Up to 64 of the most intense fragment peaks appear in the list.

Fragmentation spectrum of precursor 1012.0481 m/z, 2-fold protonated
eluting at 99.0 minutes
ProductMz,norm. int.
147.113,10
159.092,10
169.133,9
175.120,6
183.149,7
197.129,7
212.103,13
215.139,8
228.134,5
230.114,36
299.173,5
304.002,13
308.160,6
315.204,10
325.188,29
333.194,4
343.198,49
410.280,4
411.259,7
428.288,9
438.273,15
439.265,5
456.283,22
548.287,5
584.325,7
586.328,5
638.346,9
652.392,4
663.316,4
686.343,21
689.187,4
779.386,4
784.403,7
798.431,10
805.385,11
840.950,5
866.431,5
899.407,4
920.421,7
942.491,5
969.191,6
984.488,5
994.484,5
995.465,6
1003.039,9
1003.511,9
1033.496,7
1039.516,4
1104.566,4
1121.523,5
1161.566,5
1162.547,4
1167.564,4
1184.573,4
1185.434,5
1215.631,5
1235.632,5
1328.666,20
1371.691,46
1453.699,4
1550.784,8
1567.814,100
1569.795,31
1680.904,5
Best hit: QTLIPVPLQLDAADNTWK 0.99
Molecular formula: C92H147N23O28; Calculated mass: 2022.0786 Da; Precursor error: +1.5 ppm; Intensity explained: 67%; Cleavages seen: 12 of 17; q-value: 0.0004; Species: Bos taurus
Marked peaks:
147.113 y1
159.092 Imm-W
169.133 internal-PV-CO
197.129 internal-PV
212.103 b2-H2O
215.139 internal-TL
230.114 b2
315.204 a3
325.188 b3-H2O
333.194 y2
343.198 b3
428.288 a4
438.273 b4-H2O
456.283 b4
548.287 y4
652.392 b6
663.316 y5
686.343 y12 2+
784.403 y14 2+
805.385 y7
840.950 y15 2+
920.421 y8
1003.039 precursor-H2O 2+
1033.496 y9
1161.566 y10
1371.691 y12
1550.784 y14-NH3
1567.814 y14
1680.904 y15

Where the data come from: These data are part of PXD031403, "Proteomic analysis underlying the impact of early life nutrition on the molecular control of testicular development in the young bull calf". Sample source (organism): Bos taurus. Sample conditions: material: testes parenchyma. Digestion protease: trypsin. Acquisition: HCD on Q Exactive.